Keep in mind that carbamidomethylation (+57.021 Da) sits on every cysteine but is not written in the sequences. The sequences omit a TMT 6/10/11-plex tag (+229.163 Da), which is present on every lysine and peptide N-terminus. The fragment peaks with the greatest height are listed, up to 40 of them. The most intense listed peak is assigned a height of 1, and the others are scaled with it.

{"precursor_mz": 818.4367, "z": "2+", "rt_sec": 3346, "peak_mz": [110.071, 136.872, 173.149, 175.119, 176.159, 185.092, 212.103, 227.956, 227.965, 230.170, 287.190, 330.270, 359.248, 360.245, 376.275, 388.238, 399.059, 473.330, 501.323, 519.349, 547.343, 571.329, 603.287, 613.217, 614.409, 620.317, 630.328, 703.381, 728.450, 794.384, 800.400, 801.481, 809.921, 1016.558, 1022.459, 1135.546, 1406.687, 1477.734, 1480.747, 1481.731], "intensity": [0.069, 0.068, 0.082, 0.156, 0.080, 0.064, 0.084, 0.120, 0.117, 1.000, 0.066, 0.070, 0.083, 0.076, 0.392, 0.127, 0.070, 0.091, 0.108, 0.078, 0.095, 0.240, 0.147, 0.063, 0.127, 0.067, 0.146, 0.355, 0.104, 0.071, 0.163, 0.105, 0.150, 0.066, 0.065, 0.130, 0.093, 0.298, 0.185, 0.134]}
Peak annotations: 175.119 y1 | 620.317 y6 | 794.384 y8 | 1022.459 y10 | 1135.546 y11 | 287.190 b1 | 388.238 b2 | 501.323 b3 | 614.409 b4 | 728.450 b5 | 1016.558 b8 | 603.287 y6-NH3 | 360.245 a2 | 473.330 a3 | 809.921 precursor-NH3++ | 212.103 internal-PGG | 230.170 tag ion
Rank 1: GTLLNNSSPGGSFR
Assignment confidence: 0.99
Not ruled out: none close
Mods: only the fixed ones; Calculated monoisotopic mass: 1634.8579 Da; Precursor mass error: +0.6 ppm; Matched intensity: 45%; Neutral mass: 1634.859 Da

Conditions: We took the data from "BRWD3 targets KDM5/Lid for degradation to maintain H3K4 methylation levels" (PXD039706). Organism: Drosophila melanogaster. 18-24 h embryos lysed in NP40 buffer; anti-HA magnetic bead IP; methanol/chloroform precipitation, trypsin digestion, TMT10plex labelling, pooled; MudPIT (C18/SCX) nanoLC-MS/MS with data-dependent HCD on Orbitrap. Sample details: material: embryos; time: 18-24 h after egg laying; extract: anti-HA immunoprecipitation; mixed conditions: BRWD3-HA IP and Oregon-R control IP, 3 replicates each. The proteins were cleaved with trypsin. Note that the data were acquired on Orbitrap Fusion with HCD fragmentation.